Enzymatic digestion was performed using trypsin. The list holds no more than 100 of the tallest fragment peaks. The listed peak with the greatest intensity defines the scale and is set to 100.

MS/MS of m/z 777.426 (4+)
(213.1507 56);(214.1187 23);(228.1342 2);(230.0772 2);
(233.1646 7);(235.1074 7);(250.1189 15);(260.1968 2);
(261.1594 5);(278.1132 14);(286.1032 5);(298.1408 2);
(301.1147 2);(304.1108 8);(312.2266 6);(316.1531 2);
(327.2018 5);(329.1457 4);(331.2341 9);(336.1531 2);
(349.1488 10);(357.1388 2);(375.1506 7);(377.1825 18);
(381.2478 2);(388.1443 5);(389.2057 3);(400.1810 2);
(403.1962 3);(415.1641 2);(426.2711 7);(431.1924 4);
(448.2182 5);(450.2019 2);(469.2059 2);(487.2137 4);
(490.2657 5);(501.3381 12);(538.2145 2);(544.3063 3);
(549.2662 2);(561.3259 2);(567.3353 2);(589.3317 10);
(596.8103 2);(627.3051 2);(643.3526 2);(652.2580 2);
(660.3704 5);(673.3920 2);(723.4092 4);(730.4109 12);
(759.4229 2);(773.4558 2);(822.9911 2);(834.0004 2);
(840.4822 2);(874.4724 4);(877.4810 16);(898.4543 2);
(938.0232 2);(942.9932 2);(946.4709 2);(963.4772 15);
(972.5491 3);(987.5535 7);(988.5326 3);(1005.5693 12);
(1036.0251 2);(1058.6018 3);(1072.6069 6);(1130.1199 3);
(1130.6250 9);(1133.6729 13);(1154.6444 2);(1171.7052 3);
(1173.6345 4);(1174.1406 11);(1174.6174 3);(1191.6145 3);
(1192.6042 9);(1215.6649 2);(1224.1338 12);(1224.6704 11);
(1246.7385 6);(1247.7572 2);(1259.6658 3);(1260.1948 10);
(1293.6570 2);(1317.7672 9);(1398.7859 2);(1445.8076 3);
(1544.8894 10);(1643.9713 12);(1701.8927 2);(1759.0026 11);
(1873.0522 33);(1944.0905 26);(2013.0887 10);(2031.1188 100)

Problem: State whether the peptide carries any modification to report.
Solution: No modifications to list.

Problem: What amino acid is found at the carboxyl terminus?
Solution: That is lysine (K).

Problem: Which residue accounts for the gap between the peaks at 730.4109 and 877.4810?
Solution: The step is 147.0701; phenylalanine (F) has residue mass 147.0684 and matches it.

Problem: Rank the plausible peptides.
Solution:
1. VIVNYATSDISANDVVQAIKKFGGDAVAIK | 99%

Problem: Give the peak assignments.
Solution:
214.1187: VN internal
228.1342: VQ internal
230.0772: ND internal
235.1074: YA internal
250.1189: NY-CO internal
260.1968: y2
278.1132: NY internal
286.1032: TSD-H2O internal
301.1147: AND internal
304.1108: TSD internal
312.2266: b3
327.2018: IVN internal
329.1457: NDV internal
331.2341: y3
336.1531: YAT internal
349.1488: NYA internal
375.1506: ATSD internal
377.1825: VNY internal
388.1443: SAND internal
400.1810: ANDV internal
426.2711: b4
448.2182: VNYA internal
490.2657: IVNY internal
501.3381: y5
567.3353: y11(2+)
589.3317: b5
643.3526: b6-NH3
660.3704: b6
673.3920: y7
730.4109: y8
877.4810: y9
963.4772: b9
972.5491: y19(2+)
987.5535: y10-H2O
988.5326: y10-NH3
1005.5693: y10
1072.6069: y21(2+)
1130.1199: y22(2+)
1133.6729: y11
1173.6345: y23(2+)
1246.7385: y12
1259.6658: y25(2+)
1643.9713: y16
1759.0026: y17
1873.0522: y18
1944.0905: y19
2013.0887: y20-H2O
2031.1188: y20